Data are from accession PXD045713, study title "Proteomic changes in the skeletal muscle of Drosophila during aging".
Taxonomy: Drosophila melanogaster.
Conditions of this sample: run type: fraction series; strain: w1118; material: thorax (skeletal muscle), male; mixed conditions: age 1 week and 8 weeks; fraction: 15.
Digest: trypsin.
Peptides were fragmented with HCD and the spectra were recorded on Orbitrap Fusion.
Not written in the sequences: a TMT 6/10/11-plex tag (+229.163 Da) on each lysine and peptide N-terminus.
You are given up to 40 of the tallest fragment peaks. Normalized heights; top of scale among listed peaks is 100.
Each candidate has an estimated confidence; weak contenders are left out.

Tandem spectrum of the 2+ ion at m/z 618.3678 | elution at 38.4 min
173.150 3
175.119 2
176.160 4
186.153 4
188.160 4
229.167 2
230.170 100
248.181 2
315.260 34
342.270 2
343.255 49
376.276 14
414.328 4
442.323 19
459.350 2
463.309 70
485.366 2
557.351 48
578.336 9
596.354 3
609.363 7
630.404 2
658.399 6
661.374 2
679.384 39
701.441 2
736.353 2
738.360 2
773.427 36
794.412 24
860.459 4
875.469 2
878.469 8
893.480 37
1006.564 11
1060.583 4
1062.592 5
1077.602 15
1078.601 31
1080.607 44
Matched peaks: 230.170 is cleaved tag | 315.260 is a1 | 343.255 is b1 | 376.276 is y1 | 414.328 is a2 | 442.323 is b2 | 463.309 is y2 | 557.351 is b3 | 578.336 is y3 | 609.363 is p-H2O++ | 630.404 is a4 | 658.399 is b4 | 661.374 is y4-H2O | 679.384 is y4 | 773.427 is b5 | 794.412 is y5 | 860.459 is b6 | 875.469 is y6-H2O | 893.480 is y6
ID: IVDTDSK
Conf.: secure
Lower-ranked matches: none close
Mods: only the fixed ones | Explained intensity: 77% | Cleavages seen: 6 of 6 | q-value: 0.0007 | Observed mass: 1234.721 Da | Order not shown by the fragments: none